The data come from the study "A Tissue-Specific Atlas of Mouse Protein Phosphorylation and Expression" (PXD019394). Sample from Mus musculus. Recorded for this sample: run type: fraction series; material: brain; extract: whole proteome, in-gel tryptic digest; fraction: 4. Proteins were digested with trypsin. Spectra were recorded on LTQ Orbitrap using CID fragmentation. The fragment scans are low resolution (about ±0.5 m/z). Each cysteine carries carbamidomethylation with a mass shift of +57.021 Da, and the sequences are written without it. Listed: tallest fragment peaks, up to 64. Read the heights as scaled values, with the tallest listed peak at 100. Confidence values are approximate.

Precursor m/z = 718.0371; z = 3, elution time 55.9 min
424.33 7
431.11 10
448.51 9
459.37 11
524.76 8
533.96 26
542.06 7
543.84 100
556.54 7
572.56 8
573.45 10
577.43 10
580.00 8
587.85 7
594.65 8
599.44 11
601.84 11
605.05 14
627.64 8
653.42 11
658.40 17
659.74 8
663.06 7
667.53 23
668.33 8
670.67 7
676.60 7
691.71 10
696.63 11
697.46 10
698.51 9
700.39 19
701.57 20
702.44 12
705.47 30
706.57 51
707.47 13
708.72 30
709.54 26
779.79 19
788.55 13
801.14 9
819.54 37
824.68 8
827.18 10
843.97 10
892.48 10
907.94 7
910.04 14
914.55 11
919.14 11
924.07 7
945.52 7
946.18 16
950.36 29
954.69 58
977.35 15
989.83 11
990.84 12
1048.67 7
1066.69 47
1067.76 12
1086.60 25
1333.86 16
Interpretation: LMAALLHTNTPGINQELCR, probability 99%
Mods: only the fixed ones | Calculated monoisotopic mass: 2151.0929 Da | Mass error: -1.6 ppm | Bonds covered: 9 of 18 | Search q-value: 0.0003 | From protein: Serine/threonine-protein phosphatase 6 regulatory subunit 2 (Ppp6r2, Q8R3Q2) | Organism: Mus musculus | Measured neutral mass: 2151.089 Da | Residues whose order the peaks leave open: L1-M2, A4-L5, L6-N9, P11-I13, E16-C18
Peak identities:
424.33 7 ?
431.11 10 ?
448.51 9 ?
459.37 11 ?
524.76 8 ?
533.96 26 b10 2+
542.06 7 ?
543.84 100 y9 2+
556.54 7 ?
572.56 8 ?
573.45 10 b11-H2O 2+
577.43 10 y4
580.00 8 ?
587.85 7 ?
594.65 8 y10 2+
599.44 11 ?
601.84 11 ?
605.05 14 ?
627.64 8 ?
653.42 11 ?
658.40 17 ?
659.74 8 ?
663.06 7 ?
667.53 23 b13 2+
668.33 8 ?
670.67 7 ?
676.60 7 ?
691.71 10 ?
696.63 11 ?
697.46 10 ?
698.51 9 ?
700.39 19 ?
701.57 20 ?
702.44 12 ?
705.47 30 y5
706.57 51 ?
707.47 13 ?
708.72 30 ?
709.54 26 ?
779.79 19 ?
788.55 13 b15 2+
801.14 9 ?
819.54 37 y6
824.68 8 ?
827.18 10 y14 2+
843.97 10 ?
892.48 10 ?
907.94 7 ?
910.04 14 ?
914.55 11 y7-H2O
919.14 11 y16 2+
924.07 7 ?
945.52 7 y17-H2O 2+
946.18 16 ?
950.36 29 ?
954.69 58 y17 2+
977.35 15 ?
989.83 11 b18 2+
990.84 12 ?
1048.67 7 b10-H2O
1066.69 47 b10
1067.76 12 b10 isotope
1086.60 25 y9
1333.86 16 b13